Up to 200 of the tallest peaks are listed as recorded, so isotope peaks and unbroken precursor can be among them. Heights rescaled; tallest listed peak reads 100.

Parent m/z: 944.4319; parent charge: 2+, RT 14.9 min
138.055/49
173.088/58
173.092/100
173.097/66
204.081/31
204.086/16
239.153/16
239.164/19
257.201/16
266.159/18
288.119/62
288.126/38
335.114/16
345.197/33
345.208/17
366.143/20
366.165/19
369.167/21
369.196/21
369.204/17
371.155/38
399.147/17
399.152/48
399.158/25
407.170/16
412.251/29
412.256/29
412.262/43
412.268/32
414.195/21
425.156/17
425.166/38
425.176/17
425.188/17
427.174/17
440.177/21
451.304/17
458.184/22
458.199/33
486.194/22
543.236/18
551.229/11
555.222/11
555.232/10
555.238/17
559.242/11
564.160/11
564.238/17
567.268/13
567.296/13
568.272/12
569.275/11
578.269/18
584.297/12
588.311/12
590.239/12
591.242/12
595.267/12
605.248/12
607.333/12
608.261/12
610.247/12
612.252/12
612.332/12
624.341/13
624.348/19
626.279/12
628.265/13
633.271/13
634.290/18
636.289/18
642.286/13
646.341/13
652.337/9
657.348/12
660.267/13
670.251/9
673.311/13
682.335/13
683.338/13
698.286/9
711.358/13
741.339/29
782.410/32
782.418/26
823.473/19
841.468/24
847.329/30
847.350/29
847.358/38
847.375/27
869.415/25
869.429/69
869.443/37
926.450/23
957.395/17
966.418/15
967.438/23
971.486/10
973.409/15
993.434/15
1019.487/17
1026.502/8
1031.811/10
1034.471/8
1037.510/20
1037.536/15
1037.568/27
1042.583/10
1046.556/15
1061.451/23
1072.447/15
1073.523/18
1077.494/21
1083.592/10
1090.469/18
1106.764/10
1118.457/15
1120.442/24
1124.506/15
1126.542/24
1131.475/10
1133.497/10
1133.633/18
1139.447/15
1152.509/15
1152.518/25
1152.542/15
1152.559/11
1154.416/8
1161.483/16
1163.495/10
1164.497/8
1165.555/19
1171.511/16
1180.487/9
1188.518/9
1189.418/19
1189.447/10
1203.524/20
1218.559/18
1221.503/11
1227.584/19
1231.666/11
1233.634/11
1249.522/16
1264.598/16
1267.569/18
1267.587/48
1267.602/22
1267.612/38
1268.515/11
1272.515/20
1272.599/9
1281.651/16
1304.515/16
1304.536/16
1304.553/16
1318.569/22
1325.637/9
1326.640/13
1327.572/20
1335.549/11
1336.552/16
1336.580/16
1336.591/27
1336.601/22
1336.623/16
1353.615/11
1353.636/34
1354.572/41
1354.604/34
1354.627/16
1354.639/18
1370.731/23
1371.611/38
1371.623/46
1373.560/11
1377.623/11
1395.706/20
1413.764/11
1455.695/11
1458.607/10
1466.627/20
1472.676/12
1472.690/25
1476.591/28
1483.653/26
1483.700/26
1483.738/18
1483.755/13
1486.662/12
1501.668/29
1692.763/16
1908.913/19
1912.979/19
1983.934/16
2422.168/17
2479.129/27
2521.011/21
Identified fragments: 173.092 [y2]; 288.119 [y3]; 1476.591 [y15]; 412.256 [b4]; 624.341 [b6]; 711.358 [b7]; 782.410 [b8]; 869.443 [b9]; 1037.510 [b11]; 1152.559 [b12]; 1267.587 [b13]; 634.290 [b13(2+)]; 1354.604 [b14]; 1501.668 [b15]; 1458.607 [y15-H2O]; 1336.601 [b14-H2O]; 1483.653 [b15-H2O]
Call: KPSVPDSASPADDSFVDPG
Confidence: secure, 99%
Modifications: none
Molecular formula: C81H122N20O32
Monoisotopic mass: 1886.8534 Da
Precursor error: -2.2 ppm
Explained intensity: 13%
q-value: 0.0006
Protein match: SH2/SH3 adapter protein NCK1 (NCK1, P16333)
Position in protein: 83-101
Organism: Homo sapiens
Precursor neutral mass: 1886.849 Da
Order taken from the database: K1-V4, P5-D6, P10-A11, P18-G19

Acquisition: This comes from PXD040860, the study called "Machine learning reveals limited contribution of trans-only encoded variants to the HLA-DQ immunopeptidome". Source organism: Homo sapiens. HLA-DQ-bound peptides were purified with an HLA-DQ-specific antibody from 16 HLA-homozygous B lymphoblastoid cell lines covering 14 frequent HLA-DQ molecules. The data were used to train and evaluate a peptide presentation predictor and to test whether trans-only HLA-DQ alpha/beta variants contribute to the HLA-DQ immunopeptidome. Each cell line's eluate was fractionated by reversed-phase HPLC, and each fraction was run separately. Conditions of this sample: run type: fraction series; strain: IHW09090; material: HLA-homozygous B lymphoblastoid cells; medium: RPMI with 15% fetal bovine serum and sodium pyruvate; extract: HLA-DQ-bound peptides (SPVL3 antibody affinity eluate); fraction: RP-HPLC fraction 19. No protease step here; the peptides were measured undigested. Spectrometer: TripleTOF 5600.